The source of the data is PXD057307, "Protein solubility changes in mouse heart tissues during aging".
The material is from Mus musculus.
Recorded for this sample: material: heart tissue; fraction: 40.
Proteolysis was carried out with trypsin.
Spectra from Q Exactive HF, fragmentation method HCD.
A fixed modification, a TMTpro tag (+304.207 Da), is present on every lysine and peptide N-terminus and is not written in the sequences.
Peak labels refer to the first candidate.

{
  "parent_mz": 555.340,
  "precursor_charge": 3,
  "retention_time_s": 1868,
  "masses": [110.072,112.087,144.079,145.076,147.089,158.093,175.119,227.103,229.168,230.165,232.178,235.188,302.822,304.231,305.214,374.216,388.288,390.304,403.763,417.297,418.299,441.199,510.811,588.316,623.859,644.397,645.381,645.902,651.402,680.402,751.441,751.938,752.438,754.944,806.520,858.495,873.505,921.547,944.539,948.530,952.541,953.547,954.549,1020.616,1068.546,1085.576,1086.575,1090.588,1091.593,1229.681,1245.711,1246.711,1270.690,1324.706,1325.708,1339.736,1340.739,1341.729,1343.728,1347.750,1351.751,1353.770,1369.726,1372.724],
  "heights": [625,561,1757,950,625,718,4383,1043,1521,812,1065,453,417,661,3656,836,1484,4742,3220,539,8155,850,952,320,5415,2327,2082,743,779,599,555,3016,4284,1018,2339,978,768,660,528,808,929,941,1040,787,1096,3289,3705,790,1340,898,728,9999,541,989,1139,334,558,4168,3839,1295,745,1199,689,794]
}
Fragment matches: imm. R-17 at 112.09 | y1-17 at 158.09 | y1 at 175.12 | int. PE at 227.10 | tag ion at 305.21 | y3 at 374.22 | a1 at 390.30 | y4^2+ at 403.76 | b1 at 418.30 | int. PEVD at 441.20 | y6^2+ at 510.81 | y8^2+ at 623.86 | b3 at 644.40 | b6^2+ at 645.90 | y4 at 806.52 | b5 at 858.50 | int. PEVDK at 873.51 | y5 at 921.55 | int. PEVDKA at 944.54 | y6 at 1020.62 | y8-17 at 1229.68 | y8 at 1246.71
Proposed peptides:
* IPEVDKAQR: 0.99
Chemical formula: C61[13C]14H128N16[15N]4O21; Explained intensity: 50%; Cleavages seen: 6 of 8; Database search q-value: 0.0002; Protein: Titin (Ttn, A2ASS6); Residues: 3916-3924; Organism: Mus musculus